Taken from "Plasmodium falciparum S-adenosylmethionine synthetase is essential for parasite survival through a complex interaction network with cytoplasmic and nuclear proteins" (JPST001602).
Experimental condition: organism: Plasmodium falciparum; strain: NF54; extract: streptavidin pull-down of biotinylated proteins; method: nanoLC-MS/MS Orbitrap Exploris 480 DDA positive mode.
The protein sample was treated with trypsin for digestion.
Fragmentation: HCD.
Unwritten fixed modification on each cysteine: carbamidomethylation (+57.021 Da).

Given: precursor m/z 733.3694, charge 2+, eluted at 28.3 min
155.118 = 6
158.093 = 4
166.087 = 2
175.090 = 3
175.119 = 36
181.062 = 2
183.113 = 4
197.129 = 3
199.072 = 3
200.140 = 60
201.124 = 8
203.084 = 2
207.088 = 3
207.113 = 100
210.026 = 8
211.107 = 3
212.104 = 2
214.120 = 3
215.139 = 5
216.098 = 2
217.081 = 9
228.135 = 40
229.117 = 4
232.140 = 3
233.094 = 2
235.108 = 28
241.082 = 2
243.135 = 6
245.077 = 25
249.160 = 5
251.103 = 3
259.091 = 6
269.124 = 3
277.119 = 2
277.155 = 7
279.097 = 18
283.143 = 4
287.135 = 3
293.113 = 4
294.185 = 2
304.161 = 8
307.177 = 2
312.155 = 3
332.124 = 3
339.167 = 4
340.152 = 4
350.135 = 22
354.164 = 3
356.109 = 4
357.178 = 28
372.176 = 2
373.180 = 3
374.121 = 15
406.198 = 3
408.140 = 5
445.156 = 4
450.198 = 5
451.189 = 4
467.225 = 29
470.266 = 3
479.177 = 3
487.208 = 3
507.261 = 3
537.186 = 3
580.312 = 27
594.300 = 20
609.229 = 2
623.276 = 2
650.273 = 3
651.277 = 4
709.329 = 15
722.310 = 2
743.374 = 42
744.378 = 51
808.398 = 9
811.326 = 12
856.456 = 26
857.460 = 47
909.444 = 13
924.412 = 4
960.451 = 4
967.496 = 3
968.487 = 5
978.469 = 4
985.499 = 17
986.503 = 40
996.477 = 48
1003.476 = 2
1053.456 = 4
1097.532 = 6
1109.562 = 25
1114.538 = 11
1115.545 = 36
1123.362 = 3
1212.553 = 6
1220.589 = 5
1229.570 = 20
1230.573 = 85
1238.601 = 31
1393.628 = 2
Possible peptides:
  NIEISTVDSFQGR: very high, 99%
Mods: none | Error: +2.3 ppm | Bonds covered: 9 of 12 | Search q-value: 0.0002 | Observed mass: 1464.724 Da | Order not shown by the fragments: N1-I2, S9-Q11
Peak annotations: {"175.119": "y(1)", "232.140": "y(2)", "594.300": "y(5)", "709.329": "y(6)", "808.398": "y(7)", "909.444": "y(8)", "996.477": "y(9)", "1109.562": "y(10)", "1238.601": "y(11)", "228.135": "b(2)", "357.178": "b(3)", "470.266": "b(4)", "158.093": "y(1)-NH3", "978.469": "y(9)-H2O", "1220.589": "y(11)-H2O", "211.107": "b(2)-NH3", "339.167": "b(3)-H2O", "340.152": "b(3)-NH3", "200.140": "a(2)"}
Looks chimeric with: AYDEELYIYER/2 at m/z 732.34, with b(2) 235.108, y(2) 304.161, b(3) 350.135, y(3) 467.225, b(4) 479.177, y(4) 580.312, y(5) 743.374, y(6) 856.456, y(7) 985.499, y(8) 1114.538, y(9) 1229.570